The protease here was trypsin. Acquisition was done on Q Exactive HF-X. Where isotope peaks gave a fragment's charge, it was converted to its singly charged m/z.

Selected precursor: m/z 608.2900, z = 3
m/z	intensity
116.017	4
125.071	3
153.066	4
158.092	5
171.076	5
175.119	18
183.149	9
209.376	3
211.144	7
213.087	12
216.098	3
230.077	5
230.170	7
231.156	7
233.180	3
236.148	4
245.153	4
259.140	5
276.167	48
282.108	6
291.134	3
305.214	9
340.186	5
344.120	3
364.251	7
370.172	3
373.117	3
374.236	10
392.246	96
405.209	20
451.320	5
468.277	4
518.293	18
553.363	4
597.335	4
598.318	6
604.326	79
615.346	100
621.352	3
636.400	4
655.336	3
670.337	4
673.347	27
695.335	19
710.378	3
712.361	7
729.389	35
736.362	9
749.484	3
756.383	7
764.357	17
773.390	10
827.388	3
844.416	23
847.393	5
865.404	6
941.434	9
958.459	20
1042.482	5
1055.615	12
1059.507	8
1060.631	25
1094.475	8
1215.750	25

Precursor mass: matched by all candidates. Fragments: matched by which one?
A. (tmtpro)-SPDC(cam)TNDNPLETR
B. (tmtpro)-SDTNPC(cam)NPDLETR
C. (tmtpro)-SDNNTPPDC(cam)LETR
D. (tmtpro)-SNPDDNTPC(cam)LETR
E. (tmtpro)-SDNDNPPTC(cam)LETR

Answer: A
How many b and y ions match? 14 for A, 6 for B, 5 for C, 5 for D and 5 for E.

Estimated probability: 99%
What each peak is:
158.092: y1-NH3
175.119: y1
183.149: PL-CO internal
211.144: PL internal
213.087: PD internal
216.098: TN internal
230.077: ND internal
259.140: y2-NH3
276.167: y2
305.214: intact tag
340.186: PLE internal
344.120: NDN internal
364.251: a1
373.117: PDC(cam) internal
392.246: b1
405.209: y3
518.293: y4
597.335: y5-H2O
598.318: y5-NH3
604.326: b3
615.346: y5
712.361: y6-NH3
729.389: y6
736.362: a4
764.357: b4
827.388: y7-NH3
844.416: y7
847.393: b5-H2O
865.404: b5
941.434: y8-NH3
958.459: y8
1042.482: y9-NH3
1059.507: y9
1094.475: b7